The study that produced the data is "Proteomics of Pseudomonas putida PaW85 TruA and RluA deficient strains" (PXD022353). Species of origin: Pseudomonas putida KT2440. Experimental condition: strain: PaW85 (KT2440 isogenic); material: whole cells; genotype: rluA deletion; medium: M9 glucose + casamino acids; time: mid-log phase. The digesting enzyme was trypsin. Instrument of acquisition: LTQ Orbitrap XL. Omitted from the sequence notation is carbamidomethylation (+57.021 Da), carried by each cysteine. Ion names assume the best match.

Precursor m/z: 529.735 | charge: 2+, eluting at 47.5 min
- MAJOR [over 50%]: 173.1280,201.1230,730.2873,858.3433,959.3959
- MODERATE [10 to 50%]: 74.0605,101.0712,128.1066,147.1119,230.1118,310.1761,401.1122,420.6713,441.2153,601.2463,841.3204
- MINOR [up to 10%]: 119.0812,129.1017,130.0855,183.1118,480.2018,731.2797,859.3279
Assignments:
147.1119: y1
310.1761: y2
441.2153: y3
601.2463: y4
730.2873: y5
858.3433: y6
959.3959: y7
480.2018: y7++
201.1230: b2
129.1017: y1-H2O
130.0855: y1-NH3
841.3204: y6-NH3
420.6713: y6-H2O++
183.1118: b2-H2O
731.2797: b6-H2O
173.1280: a2
230.1118: TQ internal
74.0605: T immonium
101.0712: Q immonium
Ranking:
1. VTQECMYK, 99%
Modified residues: only the fixed ones
Molecular formula: C44H71N11O15S2
Theoretical neutral mass: 1057.4573 Da
Protein's organism: Pseudomonas putida
Order taken from the database: none